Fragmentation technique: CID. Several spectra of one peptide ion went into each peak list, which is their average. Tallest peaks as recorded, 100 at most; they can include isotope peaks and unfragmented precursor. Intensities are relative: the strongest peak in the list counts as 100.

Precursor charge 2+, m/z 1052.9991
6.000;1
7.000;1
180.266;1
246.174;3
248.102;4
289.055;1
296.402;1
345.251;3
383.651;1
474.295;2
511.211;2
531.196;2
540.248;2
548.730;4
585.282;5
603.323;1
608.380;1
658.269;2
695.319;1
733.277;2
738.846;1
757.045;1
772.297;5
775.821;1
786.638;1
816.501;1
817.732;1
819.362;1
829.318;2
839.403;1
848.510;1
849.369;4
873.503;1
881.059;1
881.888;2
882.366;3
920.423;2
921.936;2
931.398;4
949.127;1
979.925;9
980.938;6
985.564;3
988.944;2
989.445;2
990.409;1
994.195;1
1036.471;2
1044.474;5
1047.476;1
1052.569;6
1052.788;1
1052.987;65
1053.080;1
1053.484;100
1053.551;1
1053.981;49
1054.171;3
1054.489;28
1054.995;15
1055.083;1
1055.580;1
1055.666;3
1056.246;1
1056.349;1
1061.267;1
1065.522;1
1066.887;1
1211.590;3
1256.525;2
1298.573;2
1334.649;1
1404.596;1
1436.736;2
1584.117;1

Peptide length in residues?
It contains 18 residues.

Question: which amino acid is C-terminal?
K, lysine.

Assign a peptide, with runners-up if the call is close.
GAHMNFNPSHYFVEEVVK, probability 99%

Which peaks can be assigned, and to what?
246.17 y2, 248.10 b3-H2O, 345.25 y3, 474.30 y4, 511.21 b5, 603.32 y5, 658.27 b6, 772.30 b7, 920.42 y15++, 979.93 b17++, 988.94 y16++, 989.45 y16++ 13C, 1044.47 prec-NH3++, 1052.99 prec++, 1053.48 prec++ 13C, 1053.98 prec++ 13C2, 1054.49 prec++ 13C3, 1256.53 b11